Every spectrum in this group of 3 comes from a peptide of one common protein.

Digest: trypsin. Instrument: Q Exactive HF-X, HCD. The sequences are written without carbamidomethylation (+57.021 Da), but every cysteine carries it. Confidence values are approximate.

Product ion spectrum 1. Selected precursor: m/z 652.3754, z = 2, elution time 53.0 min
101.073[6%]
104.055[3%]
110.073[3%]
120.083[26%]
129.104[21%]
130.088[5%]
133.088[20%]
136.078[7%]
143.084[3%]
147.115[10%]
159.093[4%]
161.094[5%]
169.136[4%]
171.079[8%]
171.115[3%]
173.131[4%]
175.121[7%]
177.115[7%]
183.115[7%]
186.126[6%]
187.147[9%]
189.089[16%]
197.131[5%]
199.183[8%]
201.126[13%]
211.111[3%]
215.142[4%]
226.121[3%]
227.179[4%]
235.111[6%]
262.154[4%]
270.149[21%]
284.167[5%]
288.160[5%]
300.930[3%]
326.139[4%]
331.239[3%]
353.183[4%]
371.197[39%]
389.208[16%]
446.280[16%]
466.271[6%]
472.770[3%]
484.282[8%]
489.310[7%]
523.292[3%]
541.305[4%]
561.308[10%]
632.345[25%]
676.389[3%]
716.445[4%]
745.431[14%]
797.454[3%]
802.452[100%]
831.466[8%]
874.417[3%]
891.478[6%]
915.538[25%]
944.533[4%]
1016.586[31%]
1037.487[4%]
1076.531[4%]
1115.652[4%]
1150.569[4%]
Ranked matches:
1. STVTIGLADALSR - 0.99
Assignments: 161.09 (a_2+); 171.08 (b_2-H2O+); 171.12 (IG internal); 173.13 (TV-CO internal); 175.12 (y_1+); 183.12 (TV-H2O internal); 187.15 (TI-CO internal); 189.09 (b_2+); 197.13 (TI-H2O internal); 201.13 (TV internal); 215.14 (TI internal); 262.15 (y_2+); 270.15 (b_3-H2O+); 288.16 (b_3+); 371.20 (b_4-H2O+); 389.21 (b_4+); 446.28 (y_4+); 484.28 (b_5-H2O+); 541.31 (b_6-H2O+); 561.31 (y_5+); 632.35 (y_6+); 745.43 (y_7+); 802.45 (y_8+); 915.54 (y_9+); 1016.59 (y_10+); 1115.65 (y_11+)

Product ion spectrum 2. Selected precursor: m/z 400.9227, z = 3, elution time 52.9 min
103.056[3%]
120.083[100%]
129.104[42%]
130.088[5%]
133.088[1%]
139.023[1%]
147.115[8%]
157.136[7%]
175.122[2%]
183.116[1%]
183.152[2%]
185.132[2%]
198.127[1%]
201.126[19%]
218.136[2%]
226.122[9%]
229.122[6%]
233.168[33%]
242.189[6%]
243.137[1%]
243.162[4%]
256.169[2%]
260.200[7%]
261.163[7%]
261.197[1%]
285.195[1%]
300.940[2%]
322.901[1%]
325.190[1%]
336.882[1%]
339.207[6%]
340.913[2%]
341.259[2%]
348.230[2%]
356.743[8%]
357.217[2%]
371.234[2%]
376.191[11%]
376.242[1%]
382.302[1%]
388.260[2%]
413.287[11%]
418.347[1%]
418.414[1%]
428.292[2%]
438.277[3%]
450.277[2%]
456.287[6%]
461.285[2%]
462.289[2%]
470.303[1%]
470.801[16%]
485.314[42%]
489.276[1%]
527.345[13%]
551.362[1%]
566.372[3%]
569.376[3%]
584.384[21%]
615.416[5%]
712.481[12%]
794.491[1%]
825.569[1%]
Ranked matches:
1. FLDIKVPQLK - 0.99
Assignments: 120.08 (immonium F); 129.10 (y_1-H2O+); 130.09 (y_1-NH3+); 147.12 (y_1+); 198.13 (PQ-CO internal); 201.13 (LD-CO internal); 226.12 (PQ internal); 229.12 (LD internal); 233.17 (a_2+); 242.19 (y_2-H2O+); 243.16 (y_4++); 260.20 (y_2+); 261.16 (b_2+); 325.19 (VPQ internal); 339.21 (PQL internal); 341.26 (IKV internal); 348.23 (y_6-NH3++); 356.74 (y_6++); 357.22 (DIK internal); 371.23 (y_3-NH3+); 376.19 (b_3+); 388.26 (y_3+); 413.29 (y_7++); 438.28 (VPQL internal); 456.29 (DIKV internal); 461.29 (a_4+); 462.29 (y_8-NH3++); 470.30 (LDIK internal); 470.80 (y_8++); 485.31 (y_4+); 489.28 (b_4+); 527.35 (y_9++); 584.38 (y_5+); 712.48 (y_6+); 825.57 (y_7+)

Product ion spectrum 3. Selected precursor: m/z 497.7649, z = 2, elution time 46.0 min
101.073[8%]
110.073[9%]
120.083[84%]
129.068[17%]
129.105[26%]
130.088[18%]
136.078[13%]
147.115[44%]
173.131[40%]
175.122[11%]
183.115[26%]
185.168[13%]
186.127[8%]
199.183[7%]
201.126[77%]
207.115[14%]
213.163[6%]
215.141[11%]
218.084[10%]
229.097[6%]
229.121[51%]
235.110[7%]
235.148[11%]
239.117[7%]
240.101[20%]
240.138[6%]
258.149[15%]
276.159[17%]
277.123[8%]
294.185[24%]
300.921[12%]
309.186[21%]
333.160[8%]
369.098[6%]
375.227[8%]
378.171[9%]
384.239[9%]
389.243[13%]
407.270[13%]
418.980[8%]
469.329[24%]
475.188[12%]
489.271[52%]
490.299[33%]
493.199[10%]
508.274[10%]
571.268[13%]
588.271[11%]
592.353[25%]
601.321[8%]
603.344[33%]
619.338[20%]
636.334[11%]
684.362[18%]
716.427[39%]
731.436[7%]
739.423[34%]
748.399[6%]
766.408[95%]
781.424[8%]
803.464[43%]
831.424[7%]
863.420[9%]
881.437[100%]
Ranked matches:
1. IDFETLEK - 0.99
Assignments: 120.08 (immonium F); 129.11 (y_1-H2O+); 130.09 (y_1-NH3+); 147.12 (y_1+); 201.13 (a_2+); 215.14 (TL internal); 229.12 (b_2+); 258.15 (y_2-H2O+); 276.16 (y_2+); 277.12 (FE internal); 378.17 (FET internal); 389.24 (y_3+); 490.30 (y_4+); 493.20 (DFET internal); 588.27 (b_5-H2O+); 619.34 (y_5+); 748.40 (y_6-H2O+); 766.41 (y_6+); 863.42 (y_7-H2O+); 881.44 (y_7+)

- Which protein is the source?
  Formate--tetrahydrofolate ligase (fhs, A0AAW9K735, Carnobacterium maltaromaticum).

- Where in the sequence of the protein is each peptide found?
  IDFETLEK (41-48), STVTIGLADALSR (73-85), FLDIKVPQLK (311-320).

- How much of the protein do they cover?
  31 out of 557 residues (6%).